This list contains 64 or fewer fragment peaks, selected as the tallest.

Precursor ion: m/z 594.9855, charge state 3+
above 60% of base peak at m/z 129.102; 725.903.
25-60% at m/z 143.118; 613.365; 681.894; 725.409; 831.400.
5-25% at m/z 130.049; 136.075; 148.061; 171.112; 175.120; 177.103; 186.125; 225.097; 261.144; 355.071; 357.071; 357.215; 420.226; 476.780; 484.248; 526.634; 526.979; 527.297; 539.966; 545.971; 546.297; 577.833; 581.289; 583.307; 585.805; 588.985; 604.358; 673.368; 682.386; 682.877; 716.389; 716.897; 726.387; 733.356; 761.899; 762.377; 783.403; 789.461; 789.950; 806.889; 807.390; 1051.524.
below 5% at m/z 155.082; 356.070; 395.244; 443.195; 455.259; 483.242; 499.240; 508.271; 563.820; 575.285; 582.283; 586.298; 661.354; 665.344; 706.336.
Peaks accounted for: y1+ +E = 148.06, y2+ +L = 261.14, y5+ +KSK = 604.36, y7+ +GK = 789.46, y7++ = 395.24, y8++ +Y = 476.78, b6+ = 716.39, b7+ +D = 831.40, b9+ +YG = 1051.52, b13++ = 761.90, y1-H2O+ = 130.05, y3-H2O++ = 186.13, b10-H2O++ = 581.29, precursor-H2O+++ = 588.99, Y immonium = 136.08
Putative peptide: MERLSVDYGKKSKLE
Posterior probability: 99%
Elemental formula: C77H131N21O25S; Calculated mass: 1781.9346 Da; Error: +0.1 ppm; Bond coverage: 7 of 14; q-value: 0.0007; Measured neutral mass: 1781.935 Da; Residues the ladder does not order: M1-V6, K11-K13

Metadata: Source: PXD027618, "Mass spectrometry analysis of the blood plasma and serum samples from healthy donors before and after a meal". The biological source of the sample is Homo sapiens. Recorded for this sample: material: blood serum; clinical group: healthy; extract: endogenous peptides (below 10 kDa ultrafiltrate, C18 desalted). Enzyme: none (no digestion step). For these measurements the instrument was Q Exactive HF.